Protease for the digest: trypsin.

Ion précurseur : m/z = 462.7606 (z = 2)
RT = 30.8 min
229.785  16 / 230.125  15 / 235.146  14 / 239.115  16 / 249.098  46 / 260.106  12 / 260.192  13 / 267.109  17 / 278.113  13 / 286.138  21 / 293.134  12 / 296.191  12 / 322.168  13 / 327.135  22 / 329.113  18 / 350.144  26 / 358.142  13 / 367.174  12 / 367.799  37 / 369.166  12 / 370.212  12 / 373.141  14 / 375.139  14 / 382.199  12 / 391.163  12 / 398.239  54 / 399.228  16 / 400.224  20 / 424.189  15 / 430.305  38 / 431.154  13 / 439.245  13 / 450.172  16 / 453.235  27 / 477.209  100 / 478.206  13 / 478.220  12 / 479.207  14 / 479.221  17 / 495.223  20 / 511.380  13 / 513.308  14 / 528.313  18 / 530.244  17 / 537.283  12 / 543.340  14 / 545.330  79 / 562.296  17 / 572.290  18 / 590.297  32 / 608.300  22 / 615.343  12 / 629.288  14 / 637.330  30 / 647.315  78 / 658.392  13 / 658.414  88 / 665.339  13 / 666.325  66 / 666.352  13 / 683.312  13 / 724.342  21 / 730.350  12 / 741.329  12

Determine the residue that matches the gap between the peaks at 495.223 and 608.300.
The interval measures 113.077 and matches leucine or isoleucine (L/I), residue mass 113.084.

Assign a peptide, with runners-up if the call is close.
1) EHIDLGIK (99%)

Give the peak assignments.
a2	239.115
b2-18	249.098
y2	260.192
b2	267.109
int DLG	286.138
y7^2+	398.239
y4	430.305
b4-18	477.209
b4	495.223
y5	545.330
b5-18	590.297
b5	608.300
b6-18	647.315
y6	658.414

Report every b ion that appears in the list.
b2, b4 and b5.